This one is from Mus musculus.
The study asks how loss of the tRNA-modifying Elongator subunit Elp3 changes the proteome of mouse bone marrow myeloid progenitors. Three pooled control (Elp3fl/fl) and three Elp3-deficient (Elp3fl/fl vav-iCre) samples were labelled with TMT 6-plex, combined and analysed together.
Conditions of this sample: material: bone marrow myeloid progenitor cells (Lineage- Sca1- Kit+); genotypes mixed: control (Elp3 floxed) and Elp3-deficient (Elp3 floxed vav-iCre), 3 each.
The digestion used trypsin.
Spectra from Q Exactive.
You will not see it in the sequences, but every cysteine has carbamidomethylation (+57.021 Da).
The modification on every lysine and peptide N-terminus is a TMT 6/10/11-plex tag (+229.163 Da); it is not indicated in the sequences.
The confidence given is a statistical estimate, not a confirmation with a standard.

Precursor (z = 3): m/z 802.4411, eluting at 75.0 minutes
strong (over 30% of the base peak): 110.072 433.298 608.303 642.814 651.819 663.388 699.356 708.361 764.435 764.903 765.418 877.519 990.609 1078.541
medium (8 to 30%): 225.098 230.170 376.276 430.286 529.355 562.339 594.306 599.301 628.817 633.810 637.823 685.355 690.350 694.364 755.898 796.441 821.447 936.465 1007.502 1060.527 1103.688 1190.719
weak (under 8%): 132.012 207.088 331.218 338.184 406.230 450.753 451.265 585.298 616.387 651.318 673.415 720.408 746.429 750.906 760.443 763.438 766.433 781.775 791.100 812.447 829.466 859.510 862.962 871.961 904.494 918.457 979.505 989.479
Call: not identified